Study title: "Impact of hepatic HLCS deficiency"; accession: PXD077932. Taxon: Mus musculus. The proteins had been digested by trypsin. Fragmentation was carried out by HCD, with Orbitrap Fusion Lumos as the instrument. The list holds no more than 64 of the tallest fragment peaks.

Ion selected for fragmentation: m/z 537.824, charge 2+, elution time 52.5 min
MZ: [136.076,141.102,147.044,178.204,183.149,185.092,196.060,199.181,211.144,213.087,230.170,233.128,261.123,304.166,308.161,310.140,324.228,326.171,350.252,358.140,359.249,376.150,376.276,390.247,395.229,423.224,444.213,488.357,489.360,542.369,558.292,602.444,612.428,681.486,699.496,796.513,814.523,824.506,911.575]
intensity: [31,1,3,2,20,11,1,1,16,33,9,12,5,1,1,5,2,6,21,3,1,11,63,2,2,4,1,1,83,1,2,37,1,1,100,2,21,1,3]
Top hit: (ac)-M(ox)SVPLLK(tmt) - 90%
Modified residues: acetylation on the N-terminus, oxidation on M1 and a TMT 6/10/11-plex tag on K7 | Monoisotopic mass: 1073.6358 Da | Bond coverage: 4 of 6 | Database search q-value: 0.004 | Measured neutral mass: 1073.633 Da | Order not shown by the fragments: M1-V3
Labelled peaks: internal PL-CO at 183.149 | internal PL at 211.144 | b2-CH4SO at 213.087 | intact tag at 230.170 | internal PLL at 324.228 | y4^2 at 350.252 | b3-H2O at 358.140 | y1-NH3 at 359.249 | b3 at 376.150 | y1 at 376.276 | y2 at 489.360 | y3 at 602.444 | y4-H2O at 681.486 | y4 at 699.496